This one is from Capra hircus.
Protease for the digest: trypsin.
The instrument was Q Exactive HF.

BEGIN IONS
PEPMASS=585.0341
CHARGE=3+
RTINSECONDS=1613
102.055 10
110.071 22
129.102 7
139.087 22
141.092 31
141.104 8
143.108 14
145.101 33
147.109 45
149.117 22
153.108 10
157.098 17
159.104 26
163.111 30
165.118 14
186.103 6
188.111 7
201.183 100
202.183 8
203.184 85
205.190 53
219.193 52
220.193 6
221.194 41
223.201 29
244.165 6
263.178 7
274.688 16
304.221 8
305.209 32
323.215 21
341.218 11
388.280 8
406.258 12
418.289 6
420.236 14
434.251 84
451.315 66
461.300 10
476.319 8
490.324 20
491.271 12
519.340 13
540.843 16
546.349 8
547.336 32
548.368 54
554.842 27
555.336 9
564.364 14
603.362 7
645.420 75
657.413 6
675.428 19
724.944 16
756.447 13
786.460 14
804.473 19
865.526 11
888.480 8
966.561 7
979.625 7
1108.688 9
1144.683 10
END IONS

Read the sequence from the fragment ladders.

The precursor, m/z 585.0341 with charge state 3+, has neutral mass 1752.080 Da.

y ions read from the C-terminal end; the starting point is water plus a proton (19.018):
y1 451.315: +432.297 = K(+304.21)
y2 548.368: +97.053 = P
y3 645.420: +97.052 = P
Difference between MH+ and the last y ion: 1107.67 = a gap, not read here

The b-ion series, read from the N-terminus, with a start of 1.007 (one proton):
b1 434.251: +433.244 = E with the terminal +304.21
b2 547.336: +113.085 = L/I
b3 979.625: +432.289 = K(+304.21)

From b 979.625, y 645.420 and the neutral mass: 129.05 = E

The peptide comes out as (+304.21)-ELK(+304.21)EPPK(+304.21), calculated mass 1752.091 Da. The masses do not tell L from I, so that choice is not read from the ladders.

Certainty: 99%
Assigned peaks: 434.251 = b1, 645.420 = y3, 451.315 = y1, 548.368 = y2, 305.209 = tag ion, 547.336 = b2, 554.842 = b4²⁺, 323.215 = y3²⁺, 490.324 = b3²⁺, 675.428 = internal LK(+304.21)E, 274.688 = y2²⁺, 519.340 = a2, 756.447 = y4-H2O, 406.258 = a1, 102.055 = immonium E, 1108.688 = b4, 603.362 = b5²⁺, 979.625 = b3